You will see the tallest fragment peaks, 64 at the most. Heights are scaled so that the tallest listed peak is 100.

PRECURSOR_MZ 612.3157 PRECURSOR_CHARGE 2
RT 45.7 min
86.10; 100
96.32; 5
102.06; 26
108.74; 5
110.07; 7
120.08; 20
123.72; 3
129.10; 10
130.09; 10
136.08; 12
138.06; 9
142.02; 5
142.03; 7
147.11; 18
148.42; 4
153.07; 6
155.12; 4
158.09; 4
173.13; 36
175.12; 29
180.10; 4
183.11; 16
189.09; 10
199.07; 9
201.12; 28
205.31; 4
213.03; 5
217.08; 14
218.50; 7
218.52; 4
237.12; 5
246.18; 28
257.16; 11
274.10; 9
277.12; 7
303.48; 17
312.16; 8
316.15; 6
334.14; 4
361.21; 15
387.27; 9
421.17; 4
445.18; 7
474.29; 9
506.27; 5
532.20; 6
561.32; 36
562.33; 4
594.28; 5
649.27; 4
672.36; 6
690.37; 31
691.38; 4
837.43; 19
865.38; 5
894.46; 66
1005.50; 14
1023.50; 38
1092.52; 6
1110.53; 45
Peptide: LSEGFESLDVK [90%]
Precursor error: +7.1 ppm
Explained intensity: 76%
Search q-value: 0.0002
Protein: ADP-ribosylation factor GTPase-activating protein 1 (ArfGAP1, O18358)
Protein positions: 431-441
Taxon: Drosophila melanogaster
Precursor neutral mass: 1222.617 Da
Residues the ladder does not order: none
Assignments: 86.10 -> imm L/I; 102.06 -> imm E; 120.08 -> imm F; 129.10 -> y(1)-H2O; 130.09 -> y(1)-NH3; 147.11 -> y(1); 173.13 -> a(2); 183.11 -> b(2)-H2O; 189.09 -> internal SE-CO; 199.07 -> internal SE-H2O; 201.12 -> b(2); 217.08 -> internal SE; 246.18 -> y(2); 274.10 -> internal SEG; 277.12 -> internal FE; 312.16 -> b(3)-H2O; 316.15 -> internal SLD; 334.14 -> internal EGF; 361.21 -> y(3); 421.17 -> internal SEGF; 474.29 -> y(4); 561.32 -> y(5); 672.36 -> y(6)-H2O; 690.37 -> y(6); 837.43 -> y(7); 894.46 -> y(8); 1005.50 -> y(9)-H2O; 1023.50 -> y(9); 1092.52 -> y(10)-H2O; 1110.53 -> y(10)

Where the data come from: Sample origin: Drosophila melanogaster. The sample: material: cultured cells; medium: Schneider's Drosophila medium; time: 48 h. Protease: trypsin. MS/MS on Q Exactive HF, fragmentation by HCD.